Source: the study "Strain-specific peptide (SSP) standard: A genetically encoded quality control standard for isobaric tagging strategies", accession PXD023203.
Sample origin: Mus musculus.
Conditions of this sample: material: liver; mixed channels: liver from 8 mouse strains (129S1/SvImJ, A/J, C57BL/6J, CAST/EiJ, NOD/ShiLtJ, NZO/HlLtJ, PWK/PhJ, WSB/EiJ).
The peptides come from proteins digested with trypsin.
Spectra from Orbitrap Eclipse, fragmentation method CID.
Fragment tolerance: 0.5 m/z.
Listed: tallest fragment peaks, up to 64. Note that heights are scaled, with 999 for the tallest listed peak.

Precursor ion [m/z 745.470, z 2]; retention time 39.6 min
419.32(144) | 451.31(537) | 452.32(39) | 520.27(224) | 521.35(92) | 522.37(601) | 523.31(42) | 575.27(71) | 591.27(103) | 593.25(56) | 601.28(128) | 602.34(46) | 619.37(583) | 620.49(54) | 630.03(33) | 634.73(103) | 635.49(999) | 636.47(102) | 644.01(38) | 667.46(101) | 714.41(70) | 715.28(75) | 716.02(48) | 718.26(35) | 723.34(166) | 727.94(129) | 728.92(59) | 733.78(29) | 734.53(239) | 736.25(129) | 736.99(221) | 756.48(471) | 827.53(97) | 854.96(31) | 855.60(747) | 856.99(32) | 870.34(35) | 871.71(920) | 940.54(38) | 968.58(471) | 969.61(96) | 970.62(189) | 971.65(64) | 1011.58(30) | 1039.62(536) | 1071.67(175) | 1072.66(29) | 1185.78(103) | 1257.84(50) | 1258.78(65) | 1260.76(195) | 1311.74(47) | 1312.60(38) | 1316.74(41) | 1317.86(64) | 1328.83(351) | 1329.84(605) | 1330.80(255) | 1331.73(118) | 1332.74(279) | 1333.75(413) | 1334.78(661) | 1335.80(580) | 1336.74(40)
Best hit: [TMTpro]-NTVHVLAK[TMTpro]
Confidence in the match: very high, 99%
Could also be: none
Elemental formula: C55[13C]14H118N14[15N]4O17; Theoretical neutral mass: 1488.9273 Da; Matched intensity: 60%; Source protein: Uricase (Uox, P25688); Observed mass: 1488.925 Da
Labelled peaks:
419.32(144) = b1 | 451.31(537) = y1 | 452.32(39) = y1 M+1 | 520.27(224) = b2 | 521.35(92) = b2 M+1 | 522.37(601) = y2 | 523.31(42) = y2 M+1 | 575.27(71) = none | 591.27(103) = a3 | 593.25(56) = none | 601.28(128) = b3-H2O | 602.34(46) = none | 619.37(583) = b3 | 620.49(54) = b3 M+1 | 630.03(33) = none | 634.73(103) = none | 635.49(999) = y3 | 636.47(102) = y3 M+1 | 644.01(38) = none | 667.46(101) = none | 714.41(70) = none | 715.28(75) = none | 716.02(48) = none | 718.26(35) = none | 723.34(166) = none | 727.94(129) = none | 728.92(59) = none | 733.78(29) = none | 734.53(239) = y4 | 736.25(129) = p-H2O++ | 736.99(221) = none | 756.48(471) = b4 | 827.53(97) = a5 | 854.96(31) = none | 855.60(747) = b5 | 856.99(32) = none | 870.34(35) = none | 871.71(920) = y5 | 940.54(38) = a6 | 968.58(471) = b6 | 969.61(96) = b6 M+1 | 970.62(189) = y6 | 971.65(64) = y6 M+1 | 1011.58(30) = a7 | 1039.62(536) = b7 | 1071.67(175) = y7 | 1072.66(29) = y7 M+1 | 1185.78(103) = none | 1257.84(50) = none | 1258.78(65) = none | 1260.76(195) = none | 1311.74(47) = none | 1312.60(38) = none | 1316.74(41) = none | 1317.86(64) = none | 1328.83(351) = none | 1329.84(605) = none | 1330.80(255) = none | 1331.73(118) = none | 1332.74(279) = none | 1333.75(413) = none | 1334.78(661) = none | 1335.80(580) = none | 1336.74(40) = none